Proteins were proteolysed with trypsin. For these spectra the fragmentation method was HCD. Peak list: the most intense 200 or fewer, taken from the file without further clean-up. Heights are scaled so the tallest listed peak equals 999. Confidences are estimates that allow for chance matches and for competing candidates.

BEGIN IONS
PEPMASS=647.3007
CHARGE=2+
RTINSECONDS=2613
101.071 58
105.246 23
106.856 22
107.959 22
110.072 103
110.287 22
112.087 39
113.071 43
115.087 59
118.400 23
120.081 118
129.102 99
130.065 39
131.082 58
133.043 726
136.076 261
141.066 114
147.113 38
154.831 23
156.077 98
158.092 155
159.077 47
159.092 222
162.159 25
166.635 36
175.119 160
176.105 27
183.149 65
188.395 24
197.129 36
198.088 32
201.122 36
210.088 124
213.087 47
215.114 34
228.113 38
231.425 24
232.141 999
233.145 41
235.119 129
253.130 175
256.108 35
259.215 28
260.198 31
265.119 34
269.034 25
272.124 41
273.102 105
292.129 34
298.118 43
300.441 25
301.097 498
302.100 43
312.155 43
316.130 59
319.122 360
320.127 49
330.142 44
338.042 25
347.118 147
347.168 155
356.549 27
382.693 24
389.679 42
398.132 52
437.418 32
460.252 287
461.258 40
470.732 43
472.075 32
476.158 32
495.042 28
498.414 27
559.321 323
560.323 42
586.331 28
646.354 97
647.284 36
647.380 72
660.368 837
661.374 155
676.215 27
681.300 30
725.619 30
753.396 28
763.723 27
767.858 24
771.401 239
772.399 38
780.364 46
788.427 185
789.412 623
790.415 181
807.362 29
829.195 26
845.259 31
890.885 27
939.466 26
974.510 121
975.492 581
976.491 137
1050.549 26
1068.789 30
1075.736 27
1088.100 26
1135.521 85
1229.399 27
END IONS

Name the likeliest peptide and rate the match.
GTC[Carbamidomethyl]WQ[Deamidated]TVIDGR, probability 0.99

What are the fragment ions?
175.119 (y1); 232.141 (y2); 347.168 (y3); 460.252 (y4); 559.321 (y5); 660.368 (y6); 789.412 (y7); 975.492 (y8); 1135.521 (y9); 159.077 (b2); 158.092 (y1-NH3); 215.114 (y2-NH3); 330.142 (y3-NH3); 771.401 (y7-H2O); 141.066 (b2-H2O); 301.097 (b3-H2O); 131.082 (a2); 201.122 (int. TV); 316.130 (int. WQ[Deamidated]); 319.122 (int. C[Carbamidomethyl]W-CO); 347.118 (int. C[Carbamidomethyl]W); 476.158 (int. C[Carbamidomethyl]WQ[Deamidated]); 112.087 (Imm-R-NH3); 133.043 (Imm-C(cam)); 159.092 (Imm-W); 233.145 (y2 isotope); 302.100 (b3-H2O isotope); 320.127 (int. C[Carbamidomethyl]W-CO isotope); 461.258 (y4 isotope); 560.323 (y5 isotope); 661.374 (y6 isotope); 772.399 (y7-H2O isotope); 790.415 (y7 isotope); 976.491 (y8 isotope)

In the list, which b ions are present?
b2.